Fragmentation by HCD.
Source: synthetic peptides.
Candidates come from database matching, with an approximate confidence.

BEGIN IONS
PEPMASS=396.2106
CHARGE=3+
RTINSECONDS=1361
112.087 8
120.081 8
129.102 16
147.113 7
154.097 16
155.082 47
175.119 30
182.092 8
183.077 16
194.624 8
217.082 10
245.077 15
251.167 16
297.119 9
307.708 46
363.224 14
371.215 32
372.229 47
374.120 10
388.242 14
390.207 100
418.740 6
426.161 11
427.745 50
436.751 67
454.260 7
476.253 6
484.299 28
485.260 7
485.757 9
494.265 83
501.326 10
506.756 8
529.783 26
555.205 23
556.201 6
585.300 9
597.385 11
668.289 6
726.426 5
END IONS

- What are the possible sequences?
  QADEELLGRR, 99%

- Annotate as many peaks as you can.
  390.207 = parent-H2O³⁺; 494.265 = y8²⁺; 436.751 = y7²⁺; 427.745 = y7-H2O²⁺; 372.229 = y6²⁺; 307.708 = y5²⁺; 371.215 = y3-NH3; 175.119 = y1; 484.299 = y4-NH3; 529.783 = y9²⁺; 555.205 = b5-H2O; 251.167 = y4²⁺; 183.077 = b2-NH3; 245.077 = internal-DE; 388.242 = y3; 363.224 = y6-H2O²⁺; 426.161 = b4-H2O; 597.385 = y5-NH3; 501.326 = y4; 374.120 = internal-DEE; 217.082 = internal-DE-CO; 297.119 = b3-H2O; 182.092 = b2-H2O; 506.756 = b9²⁺; 194.624 = y3²⁺; 112.087 = Imm-R-NH3; 485.260 = y8-H2O²⁺; 668.289 = b6-H2O; 726.426 = y6-NH3

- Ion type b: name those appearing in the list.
  b9.

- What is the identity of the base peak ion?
  The peak at m/z 390.207 comes from parent-H2O³⁺, that is, the whole peptide after loss of water.

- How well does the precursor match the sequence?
  Theoretical m/z = 396.2107, thus error = -0.2 ppm.